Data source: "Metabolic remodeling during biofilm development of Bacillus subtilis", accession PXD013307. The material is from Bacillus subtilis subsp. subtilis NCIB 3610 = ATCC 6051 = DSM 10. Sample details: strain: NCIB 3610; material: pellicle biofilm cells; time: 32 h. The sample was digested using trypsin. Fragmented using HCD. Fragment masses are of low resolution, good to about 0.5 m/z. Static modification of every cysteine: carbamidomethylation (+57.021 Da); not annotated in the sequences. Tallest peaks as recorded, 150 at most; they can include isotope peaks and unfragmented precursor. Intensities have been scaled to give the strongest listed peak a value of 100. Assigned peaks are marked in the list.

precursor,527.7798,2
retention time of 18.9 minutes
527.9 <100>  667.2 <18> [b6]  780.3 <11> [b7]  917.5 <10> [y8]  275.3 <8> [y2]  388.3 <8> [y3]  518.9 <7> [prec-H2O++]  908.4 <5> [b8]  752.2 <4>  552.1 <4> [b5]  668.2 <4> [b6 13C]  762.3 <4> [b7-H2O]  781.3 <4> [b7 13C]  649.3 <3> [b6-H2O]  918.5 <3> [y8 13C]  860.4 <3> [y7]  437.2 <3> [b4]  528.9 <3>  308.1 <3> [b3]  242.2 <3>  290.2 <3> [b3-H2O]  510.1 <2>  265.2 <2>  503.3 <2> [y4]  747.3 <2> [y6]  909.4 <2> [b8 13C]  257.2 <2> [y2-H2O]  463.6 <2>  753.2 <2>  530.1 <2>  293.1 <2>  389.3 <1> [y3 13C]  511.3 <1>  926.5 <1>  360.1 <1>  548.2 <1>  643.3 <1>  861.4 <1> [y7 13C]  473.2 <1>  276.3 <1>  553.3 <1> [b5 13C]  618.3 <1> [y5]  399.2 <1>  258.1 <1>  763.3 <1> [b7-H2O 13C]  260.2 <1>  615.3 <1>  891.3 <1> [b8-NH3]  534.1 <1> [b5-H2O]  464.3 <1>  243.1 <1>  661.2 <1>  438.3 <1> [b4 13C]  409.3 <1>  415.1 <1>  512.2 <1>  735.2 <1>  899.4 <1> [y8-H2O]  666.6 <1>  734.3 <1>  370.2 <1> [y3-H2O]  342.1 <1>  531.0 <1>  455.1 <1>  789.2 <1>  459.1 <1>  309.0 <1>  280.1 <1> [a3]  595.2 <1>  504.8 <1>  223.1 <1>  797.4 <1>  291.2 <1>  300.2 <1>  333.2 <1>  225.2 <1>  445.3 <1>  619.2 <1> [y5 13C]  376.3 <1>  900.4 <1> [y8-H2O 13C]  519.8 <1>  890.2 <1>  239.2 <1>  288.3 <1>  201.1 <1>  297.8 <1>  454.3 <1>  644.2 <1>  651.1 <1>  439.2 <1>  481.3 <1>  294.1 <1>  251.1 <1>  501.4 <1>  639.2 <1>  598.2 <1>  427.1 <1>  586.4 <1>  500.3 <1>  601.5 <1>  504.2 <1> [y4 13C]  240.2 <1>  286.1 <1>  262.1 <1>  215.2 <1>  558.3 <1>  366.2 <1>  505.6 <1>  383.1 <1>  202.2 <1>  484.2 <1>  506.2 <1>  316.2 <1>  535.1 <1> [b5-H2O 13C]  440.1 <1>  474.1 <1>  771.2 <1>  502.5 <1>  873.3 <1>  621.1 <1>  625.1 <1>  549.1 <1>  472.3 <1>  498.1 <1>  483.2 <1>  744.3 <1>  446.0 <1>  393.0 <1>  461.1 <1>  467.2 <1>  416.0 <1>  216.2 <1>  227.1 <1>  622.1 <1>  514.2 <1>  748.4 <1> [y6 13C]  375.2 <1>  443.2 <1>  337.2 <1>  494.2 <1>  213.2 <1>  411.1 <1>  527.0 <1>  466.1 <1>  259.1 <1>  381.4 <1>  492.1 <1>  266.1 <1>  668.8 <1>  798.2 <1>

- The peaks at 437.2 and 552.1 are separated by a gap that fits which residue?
  The separation is 114.9, consistent with aspartate (D) at residue mass 115.0.

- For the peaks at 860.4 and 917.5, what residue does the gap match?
  Subtraction gives 57.1, which matches the residue mass of glycine (G) (57.0).

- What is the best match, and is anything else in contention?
  HGLEDDIKK
Match confidence: secure, 99%
Also possible: none found

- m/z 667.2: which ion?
  mz=667.2; ion=b6; description=the first 6 residues (HGLEDD), charge 1+

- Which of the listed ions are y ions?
  y2, y3, y4, y5, y6, y7 and y8.

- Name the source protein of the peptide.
  Bifunctional homocysteine S-methyltransferase/5,10-methylenetetrahydrofolate reductase (yitJ, O06745), residues 72 to 80.